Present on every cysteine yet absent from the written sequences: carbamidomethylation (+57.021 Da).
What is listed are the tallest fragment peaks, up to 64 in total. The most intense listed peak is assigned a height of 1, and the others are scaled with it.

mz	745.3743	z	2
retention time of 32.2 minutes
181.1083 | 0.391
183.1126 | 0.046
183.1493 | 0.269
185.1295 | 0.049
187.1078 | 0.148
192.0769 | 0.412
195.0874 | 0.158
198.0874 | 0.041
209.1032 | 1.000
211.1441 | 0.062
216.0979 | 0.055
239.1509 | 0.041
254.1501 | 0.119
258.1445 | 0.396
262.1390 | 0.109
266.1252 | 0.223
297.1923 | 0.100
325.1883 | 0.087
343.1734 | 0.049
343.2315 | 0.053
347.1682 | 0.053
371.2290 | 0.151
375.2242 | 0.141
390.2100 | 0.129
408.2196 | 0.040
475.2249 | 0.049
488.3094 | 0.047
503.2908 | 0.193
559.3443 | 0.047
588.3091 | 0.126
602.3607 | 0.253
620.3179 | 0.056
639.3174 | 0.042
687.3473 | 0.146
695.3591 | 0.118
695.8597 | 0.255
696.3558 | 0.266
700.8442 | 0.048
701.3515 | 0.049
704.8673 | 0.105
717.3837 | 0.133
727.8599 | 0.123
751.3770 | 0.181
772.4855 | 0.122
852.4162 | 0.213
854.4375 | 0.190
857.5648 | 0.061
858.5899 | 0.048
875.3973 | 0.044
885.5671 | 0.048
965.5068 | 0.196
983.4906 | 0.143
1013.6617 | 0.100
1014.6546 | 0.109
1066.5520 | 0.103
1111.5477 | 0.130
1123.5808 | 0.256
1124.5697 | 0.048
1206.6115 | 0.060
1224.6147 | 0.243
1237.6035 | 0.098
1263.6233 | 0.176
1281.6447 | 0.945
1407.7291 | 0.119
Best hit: AHGTGTLTYLQGDR
How sure: 0.99
Modifications: none | Elemental formula: C63H100N20O22 | Calculated monoisotopic mass: 1488.7321 Da | Precursor mass error: +1.3 ppm | Share of listed intensity explained: 46% | Bonds covered: 10 of 13 | Protein match: MORN repeat-containing protein 1 (LMXM_29_3310, E9B1A6) | Position in protein: 224-237 | Protein's organism: Leishmania mexicana | Measured neutral mass: 1488.734 Da | Order not shown by the fragments: A1-H2, G12-R14
Interpreted peaks:
m/z 347.1682: y(3)
m/z 475.2249: y(4)
m/z 588.3091: y(5)
m/z 751.3770: y(6)
m/z 852.4162: y(7)
m/z 965.5068: y(8)
m/z 1066.5520: y(9)
m/z 1123.5808: y(10)
m/z 1224.6147: y(11)
m/z 1281.6447: y(12)
m/z 209.1032: b(2)
m/z 266.1252: b(3)
m/z 1206.6115: y(11)-H2O
m/z 1263.6233: y(12)-H2O
m/z 700.8442: y(13)-H2O²⁺
m/z 701.3515: y(13)-NH3²⁺
m/z 620.3179: b(7)-H2O
m/z 181.1083: a(2)
m/z 195.0874: int. HG
m/z 198.0874: int. GTG-H2O
m/z 216.0979: int. GTG

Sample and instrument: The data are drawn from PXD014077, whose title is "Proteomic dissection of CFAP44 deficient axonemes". The sample comes from Leishmania mexicana MHOM/GT/2001/U1103. Sample details: strain: MHOM/GT/2001/U1103 Cas9 T7; material: flagellar skeletons (axonemes) of promastigotes; genotype: parental (Cas9 T7); extract: detergent- and salt-insoluble flagellar skeleton fraction. Protease for the digest: trypsin. MS/MS on Q Exactive, fragmentation by HCD.